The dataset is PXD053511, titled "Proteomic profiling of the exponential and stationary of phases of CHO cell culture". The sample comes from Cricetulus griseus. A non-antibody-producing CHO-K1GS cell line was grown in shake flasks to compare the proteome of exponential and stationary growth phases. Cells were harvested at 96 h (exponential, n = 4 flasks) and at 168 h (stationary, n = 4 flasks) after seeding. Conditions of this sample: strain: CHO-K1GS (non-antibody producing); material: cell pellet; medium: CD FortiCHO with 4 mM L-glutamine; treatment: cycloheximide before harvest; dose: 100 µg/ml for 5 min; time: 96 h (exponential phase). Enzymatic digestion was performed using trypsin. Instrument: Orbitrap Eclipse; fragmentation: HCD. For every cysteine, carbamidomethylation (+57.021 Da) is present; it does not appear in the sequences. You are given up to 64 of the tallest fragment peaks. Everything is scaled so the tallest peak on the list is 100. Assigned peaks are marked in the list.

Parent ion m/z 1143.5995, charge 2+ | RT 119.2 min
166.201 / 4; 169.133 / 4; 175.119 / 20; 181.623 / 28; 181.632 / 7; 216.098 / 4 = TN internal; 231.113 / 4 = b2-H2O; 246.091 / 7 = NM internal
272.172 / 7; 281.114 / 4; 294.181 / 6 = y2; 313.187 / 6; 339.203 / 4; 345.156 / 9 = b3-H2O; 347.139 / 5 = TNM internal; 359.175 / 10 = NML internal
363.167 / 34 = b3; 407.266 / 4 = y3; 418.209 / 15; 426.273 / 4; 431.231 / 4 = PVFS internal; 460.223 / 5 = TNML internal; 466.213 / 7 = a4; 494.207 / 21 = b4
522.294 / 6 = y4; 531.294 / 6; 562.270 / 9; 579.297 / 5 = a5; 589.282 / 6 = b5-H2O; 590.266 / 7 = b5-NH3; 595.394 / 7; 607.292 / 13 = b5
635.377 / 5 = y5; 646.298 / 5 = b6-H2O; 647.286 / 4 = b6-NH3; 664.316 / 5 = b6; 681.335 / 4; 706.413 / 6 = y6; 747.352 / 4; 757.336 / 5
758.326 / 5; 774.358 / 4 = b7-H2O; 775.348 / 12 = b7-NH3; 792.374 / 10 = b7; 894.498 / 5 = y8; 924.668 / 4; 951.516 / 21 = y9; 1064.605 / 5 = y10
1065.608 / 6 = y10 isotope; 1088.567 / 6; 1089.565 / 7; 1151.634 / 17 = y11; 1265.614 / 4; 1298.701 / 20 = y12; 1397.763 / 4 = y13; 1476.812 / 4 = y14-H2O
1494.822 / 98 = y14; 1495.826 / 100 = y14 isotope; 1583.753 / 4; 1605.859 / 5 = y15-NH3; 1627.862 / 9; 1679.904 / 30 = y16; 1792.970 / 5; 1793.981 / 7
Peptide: FTNMLGQPVFSLGSTALDLFK
P(correct): 99%
Also possible: none in contention
Modified residues: none
Chemical formula: C106H164N24O30S
Explained intensity: 74%
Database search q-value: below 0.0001
From protein: Pre-mRNA-processing factor 40 homolog A (Prpf40a, A0A9J7G865)
Residues: 721-741
Taxon: Cricetulus griseus
Measured neutral mass: 2285.184 Da
Order not shown by the fragments: F1-N3, S14-T15, F20-K21